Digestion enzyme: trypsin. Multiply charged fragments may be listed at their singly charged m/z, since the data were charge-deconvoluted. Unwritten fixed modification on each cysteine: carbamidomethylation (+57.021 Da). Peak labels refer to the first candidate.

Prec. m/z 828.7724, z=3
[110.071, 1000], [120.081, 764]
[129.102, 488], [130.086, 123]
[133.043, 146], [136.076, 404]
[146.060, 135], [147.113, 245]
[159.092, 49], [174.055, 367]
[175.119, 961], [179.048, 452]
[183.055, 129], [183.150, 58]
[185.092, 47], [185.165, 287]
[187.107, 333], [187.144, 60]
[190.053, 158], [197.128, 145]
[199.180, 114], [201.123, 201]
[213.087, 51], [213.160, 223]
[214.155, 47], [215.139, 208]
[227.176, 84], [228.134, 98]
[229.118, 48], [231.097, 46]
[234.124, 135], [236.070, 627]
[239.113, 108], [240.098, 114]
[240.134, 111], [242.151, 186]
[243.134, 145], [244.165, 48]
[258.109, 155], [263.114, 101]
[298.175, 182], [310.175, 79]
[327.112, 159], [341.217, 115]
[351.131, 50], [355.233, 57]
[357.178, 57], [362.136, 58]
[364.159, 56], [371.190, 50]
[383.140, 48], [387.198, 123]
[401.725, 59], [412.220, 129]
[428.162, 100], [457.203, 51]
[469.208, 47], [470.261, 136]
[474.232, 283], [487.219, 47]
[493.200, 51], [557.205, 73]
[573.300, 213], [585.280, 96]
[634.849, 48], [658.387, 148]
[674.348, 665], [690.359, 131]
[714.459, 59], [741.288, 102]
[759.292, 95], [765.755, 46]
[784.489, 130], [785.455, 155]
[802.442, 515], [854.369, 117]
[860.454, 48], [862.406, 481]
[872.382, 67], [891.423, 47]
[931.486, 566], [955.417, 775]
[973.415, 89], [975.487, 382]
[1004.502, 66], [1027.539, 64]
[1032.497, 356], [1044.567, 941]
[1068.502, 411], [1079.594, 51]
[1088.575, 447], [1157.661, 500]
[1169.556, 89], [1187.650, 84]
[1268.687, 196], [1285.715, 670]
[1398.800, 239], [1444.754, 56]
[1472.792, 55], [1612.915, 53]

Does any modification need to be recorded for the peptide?
Yes. Modification entry: acetylation on the N-terminus and oxidation on M1.

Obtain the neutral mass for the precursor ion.
Neutral mass: 2483.295 Da; formula: (m/z − 1.00728) × 3.

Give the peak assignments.
y1 (175.12) | y3 (387.20) | y4 (474.23) | y5 (573.30) | y6 (674.35) | y7 (802.44) | y7(2+) (401.73) | y8 (931.49) | y9 (1044.57) | y10 (1157.66) | y11 (1285.72) | y12 (1398.80) | y14 (1612.92) | y19(2+) (1079.59) | y20(3+) (765.76) | b1 (190.05) | b2 (327.11) | b3 (428.16) | b4 (557.21) | b6 (759.29) | b7 (872.38) | b8(2+) (487.22) | y4-17 (457.20) | y9-17 (1027.54) | y11-17 (1268.69) | y11-17(2+) (634.85) | b2-64 (263.11) | b3-64 (364.16) | b6-18 (741.29) | b7-18 (854.37) | b8-18 (955.42) | b9-18 (1068.50) | int(SP) (185.09) | int(VS) (187.11) | int(TL-28) (187.14) | int(TL-18) (197.13) | int(LI-28) (199.18) | int(TV) (201.12) | int(PD) (213.09) | int(IQ-28) (214.16) | int(TL) (215.14) | int(LI) (227.18) | int(TE) (231.10) | int(HT) (239.11) | int(IQ) (242.15) | int(LE) (243.13) | int(LIQ) (355.23) | imm(H) (110.07)

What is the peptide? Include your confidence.
[Acetyl]-M[Oxidation]HTETTLTLIQILEKTVSPDR
Reliability: 0.99